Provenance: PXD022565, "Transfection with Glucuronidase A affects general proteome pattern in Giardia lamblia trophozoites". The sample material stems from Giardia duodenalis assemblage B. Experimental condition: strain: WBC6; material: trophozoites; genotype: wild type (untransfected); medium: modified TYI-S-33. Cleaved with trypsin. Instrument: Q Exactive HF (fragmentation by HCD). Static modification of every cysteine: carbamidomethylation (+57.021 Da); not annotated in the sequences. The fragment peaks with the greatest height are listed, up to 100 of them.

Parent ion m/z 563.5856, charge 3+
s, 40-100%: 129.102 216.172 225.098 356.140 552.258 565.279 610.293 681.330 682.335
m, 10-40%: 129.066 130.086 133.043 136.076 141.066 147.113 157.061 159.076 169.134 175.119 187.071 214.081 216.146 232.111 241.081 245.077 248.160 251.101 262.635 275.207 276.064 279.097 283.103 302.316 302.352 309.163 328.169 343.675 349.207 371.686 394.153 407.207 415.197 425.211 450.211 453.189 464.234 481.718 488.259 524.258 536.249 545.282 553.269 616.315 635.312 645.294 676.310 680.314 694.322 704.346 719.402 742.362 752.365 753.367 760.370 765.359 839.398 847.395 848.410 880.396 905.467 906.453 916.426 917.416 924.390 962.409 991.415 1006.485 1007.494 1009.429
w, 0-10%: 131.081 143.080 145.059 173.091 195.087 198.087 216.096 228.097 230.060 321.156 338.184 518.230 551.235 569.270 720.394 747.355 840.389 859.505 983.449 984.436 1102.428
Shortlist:
1) SHMPVQEDAETDTTK | firm
Chemical formula: C68H109N19O29S
Calculated monoisotopic mass: 1687.7359 Da
Mass error: -0.6 ppm
Intensity explained: 32%
Bonds covered: 13 of 14
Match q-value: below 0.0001
Interpreted peaks:
b3 356.140
b5 552.258
y5 565.279
b2 225.098
y1-18 129.102
y7 765.359
y6 694.322
y8 880.396
y1 147.113
y9 1009.429
y3 349.207
y4 464.234
y2 248.160
b6 680.314
y1-17 130.086
y9-18 991.415
y6-18 676.310
b4 453.189
b8 924.390
int. MPV 328.169
y7-18 747.355
Likely co-fragmented peptide: HGPPVGASGSSAAGGASYR [z=3] - y1 175.119, b2 195.087, y2 338.184, y3 425.211, b5 488.259, b6 545.282, y5 553.269, y6 610.293, b7 616.315, y7 681.330, y8 752.365, b9 760.370, y9 839.398, y11 983.449